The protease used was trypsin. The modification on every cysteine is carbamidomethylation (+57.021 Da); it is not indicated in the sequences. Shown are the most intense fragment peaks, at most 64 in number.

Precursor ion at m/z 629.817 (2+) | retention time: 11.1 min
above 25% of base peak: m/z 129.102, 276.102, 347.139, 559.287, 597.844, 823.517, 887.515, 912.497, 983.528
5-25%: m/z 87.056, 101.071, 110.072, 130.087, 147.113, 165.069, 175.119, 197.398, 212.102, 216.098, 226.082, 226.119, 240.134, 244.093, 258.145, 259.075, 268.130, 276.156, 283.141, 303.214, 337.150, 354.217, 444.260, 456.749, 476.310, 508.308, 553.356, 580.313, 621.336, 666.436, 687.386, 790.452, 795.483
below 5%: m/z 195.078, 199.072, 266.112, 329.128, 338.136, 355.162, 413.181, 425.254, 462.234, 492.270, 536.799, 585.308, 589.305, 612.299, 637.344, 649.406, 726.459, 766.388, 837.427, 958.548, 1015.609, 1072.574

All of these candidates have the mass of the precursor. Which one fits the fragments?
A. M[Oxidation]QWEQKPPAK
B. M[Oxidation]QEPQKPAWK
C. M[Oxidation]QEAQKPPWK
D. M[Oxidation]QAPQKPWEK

The answer is M[Oxidation]QAPQKPWEK, option D. Matched b and y ions: 4 for A, 4 for B, 4 for C and 11 for D.

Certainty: 99%
Peak identities:
y_1-H2O	129.102
y_7	912.497
y_4	559.287
b_3	347.139
b_2	276.102
y_8	983.528
b_3-CH4SO	283.141
int PQK	354.217
b_2-NH3	259.075
b_2-CH4SO	212.102
y_1	147.113
y_7^2	456.749
y_2	276.156
y_5	687.386
y_2-H2O	258.145
y_1-NH3	130.087
imm(Q)	101.071
int PQKPWE	766.388
y_8^2	492.270
b_3-H2O	329.128
int PWE	413.181
int APQK	425.254
int PQKPW	637.344
y_3	462.234